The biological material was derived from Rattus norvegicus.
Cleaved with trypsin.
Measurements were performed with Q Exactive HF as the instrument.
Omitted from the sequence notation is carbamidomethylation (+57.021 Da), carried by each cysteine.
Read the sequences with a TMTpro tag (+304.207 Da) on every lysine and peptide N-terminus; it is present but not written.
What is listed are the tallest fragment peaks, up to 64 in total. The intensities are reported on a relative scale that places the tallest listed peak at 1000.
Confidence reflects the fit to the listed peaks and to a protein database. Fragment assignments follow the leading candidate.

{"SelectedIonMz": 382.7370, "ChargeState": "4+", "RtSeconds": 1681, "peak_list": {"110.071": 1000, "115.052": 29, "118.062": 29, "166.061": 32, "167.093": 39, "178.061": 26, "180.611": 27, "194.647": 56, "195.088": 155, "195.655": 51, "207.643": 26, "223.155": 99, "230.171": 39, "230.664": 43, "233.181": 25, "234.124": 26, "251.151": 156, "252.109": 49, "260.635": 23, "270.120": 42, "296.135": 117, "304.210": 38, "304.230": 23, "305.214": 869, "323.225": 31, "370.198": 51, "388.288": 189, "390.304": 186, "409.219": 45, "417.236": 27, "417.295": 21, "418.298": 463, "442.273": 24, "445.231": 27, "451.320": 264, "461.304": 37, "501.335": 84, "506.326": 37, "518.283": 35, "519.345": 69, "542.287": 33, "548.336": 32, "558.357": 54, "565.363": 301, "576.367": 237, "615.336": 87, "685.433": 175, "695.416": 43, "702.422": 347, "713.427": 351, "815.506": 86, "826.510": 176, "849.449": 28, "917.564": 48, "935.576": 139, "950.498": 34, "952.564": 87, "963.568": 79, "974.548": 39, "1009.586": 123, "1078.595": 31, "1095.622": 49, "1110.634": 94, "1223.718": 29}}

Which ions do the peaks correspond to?
- y1 +K, 451.320
- y2 +N, 565.363
- y3 +H, 702.422
- y4 +L, 815.506
- y5 +H, 952.564
- y6 +G, 1009.586
- y7 +T, 1110.634
- b1 +L, 418.298
- b2 +T, 519.345
- b3 +G, 576.367
- b4 +H, 713.427
- b5 +L, 826.510
- b6 +H, 963.568
- y2-NH3, 548.336
- b2-H2O, 501.335
- b3-H2O, 558.357
- b4-H2O, 695.416
- a1, 390.304
- a4, 685.433
- a6, 935.576
- int GH-CO, 167.093
- int GH, 195.088
- int HL-CO, 223.155
- int HL, 251.151
- int HN, 252.109
- int TGH, 296.135
- int TGHL, 409.219
- int GHLH, 445.231
- Imm-H, 110.071
- whole tag, 305.214

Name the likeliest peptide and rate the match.
LTGHLHNK, probability 99%